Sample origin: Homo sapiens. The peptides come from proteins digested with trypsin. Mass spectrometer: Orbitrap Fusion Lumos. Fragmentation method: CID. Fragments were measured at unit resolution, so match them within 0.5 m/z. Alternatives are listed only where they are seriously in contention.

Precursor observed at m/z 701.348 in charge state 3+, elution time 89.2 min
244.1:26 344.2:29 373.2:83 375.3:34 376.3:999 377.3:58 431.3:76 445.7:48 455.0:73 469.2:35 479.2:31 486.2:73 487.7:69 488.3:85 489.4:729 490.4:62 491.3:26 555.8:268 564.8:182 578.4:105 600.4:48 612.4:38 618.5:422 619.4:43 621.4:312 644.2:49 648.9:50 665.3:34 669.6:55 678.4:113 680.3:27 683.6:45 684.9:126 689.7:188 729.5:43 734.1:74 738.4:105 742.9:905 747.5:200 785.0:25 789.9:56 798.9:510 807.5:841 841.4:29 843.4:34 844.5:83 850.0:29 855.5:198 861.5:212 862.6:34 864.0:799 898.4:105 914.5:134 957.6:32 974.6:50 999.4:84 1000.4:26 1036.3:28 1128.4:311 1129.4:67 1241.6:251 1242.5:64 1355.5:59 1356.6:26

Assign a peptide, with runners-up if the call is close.
[TMT6plex]-NSFC[Carbamidomethyl]C[Carbamidomethyl]TELNEEIK[TMT6plex] (99%)

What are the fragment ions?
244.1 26 unknown
344.2 29 b1
373.2 83 unknown
375.3 34 unknown
376.3 999 y1
377.3 58 y1 iso1
431.3 76 unknown
445.7 48 unknown
455.0 73 unknown
469.2 35 unknown
479.2 31 unknown
486.2 73 unknown
487.7 69 unknown
488.3 85 unknown
489.4 729 y2
490.4 62 y2 iso1
491.3 26 unknown
555.8 268 b7-H2O 2+
564.8 182 b7 2+
578.4 105 b3
600.4 48 y3-H2O
612.4 38 b8-H2O 2+
618.5 422 y3
619.4 43 y3 iso1
621.4 312 b8 2+
644.2 49 unknown
648.9 50 unknown
665.3 34 unknown
669.6 55 unknown
678.4 113 b9 2+
680.3 27 unknown
683.6 45 unknown
684.9 126 unknown
689.7 188 unknown
729.5 43 y4-H2O
734.1 74 unknown
738.4 105 b4
742.9 905 b10 2+
747.5 200 y4
785.0 25 unknown
789.9 56 unknown
798.9 510 unknown
807.5 841 b11 2+
841.4 29 unknown
843.4 34 y5-H2O
844.5 83 y5-NH3
850.0 29 unknown
855.5 198 unknown
861.5 212 y5
862.6 34 y5 iso1
864.0 799 b12 2+
898.4 105 b5
914.5 134 unknown
957.6 32 y6-NH3
974.6 50 y6
999.4 84 b6
1000.4 26 b6 iso1
1036.3 28 unknown
1128.4 311 b7
1129.4 67 b7 iso1
1241.6 251 b8
1242.5 64 b8 iso1
1355.5 59 b9
1356.6 26 b9 iso1

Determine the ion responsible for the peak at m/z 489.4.
Ion: y2. m/z: 489.4. Corresponds to the last 2 residues (IK), charge 1+.